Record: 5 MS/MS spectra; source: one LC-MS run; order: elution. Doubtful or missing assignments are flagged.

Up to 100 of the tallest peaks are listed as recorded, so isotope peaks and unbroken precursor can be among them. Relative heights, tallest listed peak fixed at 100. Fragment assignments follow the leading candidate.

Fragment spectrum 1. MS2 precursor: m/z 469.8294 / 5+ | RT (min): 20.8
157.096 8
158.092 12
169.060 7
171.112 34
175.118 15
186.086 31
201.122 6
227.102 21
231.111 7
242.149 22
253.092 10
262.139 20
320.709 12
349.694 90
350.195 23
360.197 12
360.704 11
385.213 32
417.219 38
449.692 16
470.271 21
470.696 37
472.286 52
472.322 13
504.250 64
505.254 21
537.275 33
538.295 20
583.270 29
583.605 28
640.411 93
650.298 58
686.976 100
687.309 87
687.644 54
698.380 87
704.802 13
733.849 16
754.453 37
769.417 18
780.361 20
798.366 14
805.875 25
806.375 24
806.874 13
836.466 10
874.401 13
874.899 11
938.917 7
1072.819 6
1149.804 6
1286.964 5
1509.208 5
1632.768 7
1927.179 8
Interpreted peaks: [(175.12, "y1"), (360.20, "y3"), (417.22, "y4"), (504.25, "y5"), (780.36, "y7"), (805.88, "y13++"), (874.40, "y14++"), (583.27, "y14+++"), (938.92, "y15++"), (157.10, "b2"), (158.09, "y1-NH3"), (505.25, "y5 iso1"), (583.61, "y14+++ iso1"), (806.38, "y13++ iso1"), (806.87, "y13++ iso2"), (874.90, "y14++ iso1")]
Proposed sequence: VGLQAEHYNRYPHEFSGGQR (fairly confident, 90%)

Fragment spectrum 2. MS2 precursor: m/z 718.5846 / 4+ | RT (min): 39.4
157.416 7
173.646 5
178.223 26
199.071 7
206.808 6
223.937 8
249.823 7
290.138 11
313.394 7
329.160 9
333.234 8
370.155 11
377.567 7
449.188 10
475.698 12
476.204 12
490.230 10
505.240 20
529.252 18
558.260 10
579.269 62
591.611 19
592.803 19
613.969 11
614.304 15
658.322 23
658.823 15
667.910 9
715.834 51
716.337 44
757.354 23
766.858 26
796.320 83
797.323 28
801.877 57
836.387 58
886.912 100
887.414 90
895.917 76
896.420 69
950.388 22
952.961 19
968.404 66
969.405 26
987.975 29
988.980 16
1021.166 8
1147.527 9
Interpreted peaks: [(579.27, "y4"), (290.14, "y4++"), (370.16, "y5++"), (796.32, "y6"), (449.19, "y7++"), (968.40, "y8"), (592.80, "b10++"), (658.32, "b11++"), (715.83, "b12++"), (801.88, "b14++"), (895.92, "b16++"), (987.98, "b18++"), (950.39, "y8-H2O"), (475.70, "y8-H2O++"), (757.35, "b13-H2O++"), (836.39, "b15-H2O++"), (886.91, "b16-H2O++"), (476.20, "y8-H2O++ iso1"), (658.82, "b11++ iso1"), (716.34, "b12++ iso1"), (797.32, "y6 iso1"), (887.41, "b16-H2O++ iso1"), (896.42, "b16++ iso1"), (969.41, "y8 iso1")]
Proposed sequence: RVNVERTEEAMDTASTIATGC(+57.02)PFC(+57.02)R (fairly confident, 90%)

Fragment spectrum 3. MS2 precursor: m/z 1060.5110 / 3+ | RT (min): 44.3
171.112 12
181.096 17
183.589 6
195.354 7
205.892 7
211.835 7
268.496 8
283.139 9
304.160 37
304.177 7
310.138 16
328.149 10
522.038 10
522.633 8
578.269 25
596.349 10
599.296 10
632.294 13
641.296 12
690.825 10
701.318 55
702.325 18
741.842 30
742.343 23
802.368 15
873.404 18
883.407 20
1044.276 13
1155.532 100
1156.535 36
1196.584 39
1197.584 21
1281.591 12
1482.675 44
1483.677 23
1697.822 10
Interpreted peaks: [(304.16, "y2"), (701.32, "y6"), (802.37, "y7"), (873.40, "y8"), (1155.53, "y11"), (578.27, "y11++"), (1482.68, "y14"), (741.84, "y14++"), (883.41, "b8"), (1281.59, "b12"), (641.30, "b12++"), (690.83, "b13++"), (1697.82, "b16"), (599.30, "b6-H2O"), (632.29, "b12-H2O++"), (171.11, "int(GL)"), (283.14, "int(PGQ)"), (310.14, "int(PTE-H2O)"), (328.15, "int(PTE)"), (702.33, "y6 iso1"), (742.34, "y14++ iso1"), (1156.54, "y11 iso1"), (1483.68, "y14 iso1")]
Proposed sequence: VTLSSEHEPATEVFGLPTEPGQATPQGDER (fairly confident, 90%)

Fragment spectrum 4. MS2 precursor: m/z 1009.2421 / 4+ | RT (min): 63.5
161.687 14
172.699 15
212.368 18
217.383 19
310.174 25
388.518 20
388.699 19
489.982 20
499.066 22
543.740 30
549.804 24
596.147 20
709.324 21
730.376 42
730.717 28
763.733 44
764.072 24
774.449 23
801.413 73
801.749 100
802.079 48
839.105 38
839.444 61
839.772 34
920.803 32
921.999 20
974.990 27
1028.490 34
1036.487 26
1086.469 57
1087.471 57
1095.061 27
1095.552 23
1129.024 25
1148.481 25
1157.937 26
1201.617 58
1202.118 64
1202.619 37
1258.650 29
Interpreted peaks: [(310.17, "y2"), (1086.47, "y9"), (543.74, "y9++"), (1028.49, "b8"), (1095.06, "b19++"), (730.38, "b19+++"), (1201.62, "b21++"), (801.41, "b21+++"), (839.11, "b22+++"), (920.80, "b24+++"), (730.72, "b19+++ iso1"), (801.75, "b21+++ iso1"), (802.08, "b21+++ iso2"), (839.44, "b22+++ iso1"), (839.77, "b22+++ iso2"), (1087.47, "y9 iso1"), (1202.12, "b21++ iso1"), (1202.62, "b21++ iso2")]
Proposed sequence: VVWGREWDVLLHADRDGALVNLMNSTPDGDYQTYK (tentative, 60%); alternatively none of these (tentative, 40%)

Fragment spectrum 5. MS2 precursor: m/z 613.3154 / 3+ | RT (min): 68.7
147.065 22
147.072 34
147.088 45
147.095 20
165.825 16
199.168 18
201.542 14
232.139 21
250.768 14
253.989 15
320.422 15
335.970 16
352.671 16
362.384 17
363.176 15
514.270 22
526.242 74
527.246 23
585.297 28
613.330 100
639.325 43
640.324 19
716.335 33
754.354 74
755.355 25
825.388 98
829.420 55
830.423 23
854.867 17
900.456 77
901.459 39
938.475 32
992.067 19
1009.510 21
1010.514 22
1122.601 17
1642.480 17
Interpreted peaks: [(232.14, "y2"), (363.18, "y3"), (526.24, "y4"), (639.33, "y5"), (754.35, "y6"), (825.39, "y7"), (938.48, "y8"), (1009.51, "y9"), (1122.60, "y10"), (585.30, "b6"), (716.34, "b7"), (829.42, "b8"), (900.46, "b9"), (527.25, "y4 iso1"), (640.32, "y5 iso1"), (755.36, "y6 iso1"), (830.42, "b8 iso1"), (901.46, "b9 iso1"), (1010.51, "y9 iso1")]
Proposed sequence: KGDGNLMLALADLYMGR (confident, 99%)

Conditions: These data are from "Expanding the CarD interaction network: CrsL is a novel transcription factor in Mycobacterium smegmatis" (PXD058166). Taxonomy: Mycolicibacterium smegmatis. FLAG pull-downs were used to find interaction partners of the essential transcription factor CarD and of ApeB in Mycobacterium smegmatis. Eluates from CarD-FLAG, ApeB-FLAG and untagged wild-type strains were analysed at exponential and stationary growth phase, one run each. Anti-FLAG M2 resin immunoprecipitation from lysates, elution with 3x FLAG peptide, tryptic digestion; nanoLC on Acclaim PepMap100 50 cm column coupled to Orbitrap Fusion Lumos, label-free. Conditions of this sample: material: cells; genotype: ApeB-FLAG; treatment: anhydrotetracycline induction; dose: 10 ng/mL anhydrotetracycline; time: stationary phase (24 h); medium: Middlebrook 7H9 with 0.2% glycerol and 0.05% Tween 80; extract: anti-FLAG immunoprecipitation eluate. Digestion protease: trypsin. Data were collected with HCD fragmentation on Orbitrap Fusion Lumos.